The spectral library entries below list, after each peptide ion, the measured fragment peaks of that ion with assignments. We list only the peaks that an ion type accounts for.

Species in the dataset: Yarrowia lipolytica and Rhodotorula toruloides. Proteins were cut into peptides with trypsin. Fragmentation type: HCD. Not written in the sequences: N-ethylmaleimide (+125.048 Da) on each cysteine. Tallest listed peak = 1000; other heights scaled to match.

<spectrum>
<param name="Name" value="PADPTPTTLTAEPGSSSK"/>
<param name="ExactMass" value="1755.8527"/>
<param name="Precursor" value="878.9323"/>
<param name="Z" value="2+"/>
<mass>141.102 169.097 171.112 181.096 199.107 213.086 234.144 282.144 284.124 296.124 300.155 314.135 321.176 381.177 385.172 408.209 454.230 464.214 465.230 482.225 530.271 544.273 562.284 611.340 629.319 638.326 673.315 679.845 680.329 688.850 691.327 728.369 737.375 762.363 781.374 794.888 821.403 863.410 869.929 876.446 894.456 976.494 995.508 1066.545 1077.542 1177.572 1178.590 1195.583 1257.631 1275.641 1376.690 1455.724 1473.742 1588.770 1659.798</mass>
<height>79 84 56 31 85 22 36 38 694 37 24 69 45 69 27 27 27 127 27 281 21 48 729 20 43 305 50 40 33 42 113 69 224 124 32 128 21 249 185 25 71 146 19 25 148 44 76 132 71 1000 88 30 420 59 22</height>
<ion>"a2+" "b2+" "int PT-CO" "int PT-H2O" "int PT" "int DP" "y2+" "int TPT-H2O" "b3+" "int DPT-H2O" "int TPT" "int DPT" "y3+" "b4+" "int ADPT" "y4+" "a5+" "b5-H2O+" "y5+" "b5+" "y11-H2O++" "y6-H2O+" "y6+" "int PTPTTL" "y13-H2O++" "y13++" "y7-H2O+" "y14-H2O++" "b7+" "y14++" "y7+" "y15-H2O++" "y15++" "y8+" "b8+" "y16++" "y17-H2O++" "y9+" "precursor-H2O++" "b9-H2O+" "b9+" "y10+" "b10+" "b11+" "y11+" "b12-H2O+" "y12+" "b12+" "y13-H2O+" "y13+" "y14+" "y15-H2O+" "y15+" "y16+" "y17+"</ion>
</spectrum>
Estimated probability: 0.99

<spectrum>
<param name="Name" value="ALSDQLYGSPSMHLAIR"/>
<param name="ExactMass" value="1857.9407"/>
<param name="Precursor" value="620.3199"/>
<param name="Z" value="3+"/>
<mass>136.075 157.133 175.118 185.128 203.064 244.092 249.159 272.159 277.155 313.115 331.123 357.176 359.241 444.207 462.757 497.240 506.272 515.246 525.775 534.784 607.304 609.383 610.319 614.316 616.316 628.328 663.844 672.858 727.878 728.376 736.888 740.419 794.405 827.447 828.915 837.916 924.509 1011.537 1068.560 1231.626</mass>
<height>99 663 112 293 58 114 53 91 48 57 288 82 70 139 529 65 211 80 109 494 129 160 72 132 1000 68 55 405 79 165 159 80 131 134 80 901 589 157 587 335</height>
<ion>"imm. Y" "a2+" "y1+" "b2+" "int SD" "int DQ" "int LY-CO" "b3+" "int LY" "int SDQ-H2O" "int SDQ" "int DQL" "y3+" "int LSDQ" "y8++" "b5-H2O+" "y9++" "b5+" "y10-H2O++" "y10++" "y11-H2O++" "y5+" "b6-H2O+" "precursor-H2O+++" "y11++" "b6+" "y12-H2O++" "y12++" "y13-H2O++" "y13-NH3++" "y13++" "y6+" "y14++" "y7+" "y15-H2O++" "y15++" "y8+" "y9+" "y10+" "y11+"</ion>
</spectrum>
Estimated probability: 0.99

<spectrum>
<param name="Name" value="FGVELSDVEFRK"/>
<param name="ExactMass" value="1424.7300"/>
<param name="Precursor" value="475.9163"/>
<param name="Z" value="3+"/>
<mass>120.080 129.102 147.112 157.097 177.102 201.123 205.097 215.139 225.123 229.118 243.133 281.160 286.139 303.214 304.166 316.150 339.700 397.213 399.223 405.212 407.886 431.722 433.210 440.729 445.192 450.282 469.912 488.267 497.271 546.292 552.787 561.311 561.792 579.324 602.324 611.326 630.832 639.837 678.392 748.348 793.418 847.419 862.442 880.449 993.532 1104.556 1122.573</mass>
<height>1000 159 24 95 109 88 224 91 21 120 27 20 112 19 42 15 105 37 22 15 21 19 57 150 15 159 19 17 336 17 283 16 496 249 19 363 39 925 165 40 184 18 30 498 212 35 115</height>
<ion>"imm. F" "y1-H2O+" "y1+" "int GV" "a2+" "int LS" "b2+" "int EL-CO" "int EL-H2O" "int VE" "int EL" "y4-H2O++" "int GVE" "y2+" "b3+" "int LSD" "y5++" "y6++" "int GVEL" "a4+" "y10+++" "y7-H2O++" "b4+" "y7++" "int ELSD" "y3+" "precursor-H2O+++" "y8-H2O++" "y8++" "b5+" "y9-H2O++" "y4-H2O+" "y9++" "y4+" "y10-H2O++" "y10++" "y11-H2O++" "y11++" "y5+" "b7+" "y6+" "b8+" "y7-H2O+" "y7+" "y8+" "y9-H2O+" "y9+"</ion>
</spectrum>
Estimated probability: 0.99

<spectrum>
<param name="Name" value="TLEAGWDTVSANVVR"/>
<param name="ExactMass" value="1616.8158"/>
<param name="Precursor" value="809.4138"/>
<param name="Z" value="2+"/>
<mass>159.091 175.119 187.144 215.139 244.107 326.172 344.182 415.220 487.300 558.339 645.371 744.439 845.487 960.515 1146.592 1203.616 1274.656 1385.693 1403.690</mass>
<height>58 194 761 492 59 67 251 67 98 120 455 268 595 1000 452 971 716 94 410</height>
<ion>"imm. W" "y1+" "a2+" "b2+" "int GW" "b3-H2O+" "b3+" "b4+" "y4+" "y5+" "y6+" "y7+" "y8+" "y9+" "y10+" "y11+" "y12+" "y13-H2O+" "y13+"</ion>
</spectrum>
Estimated probability: 0.99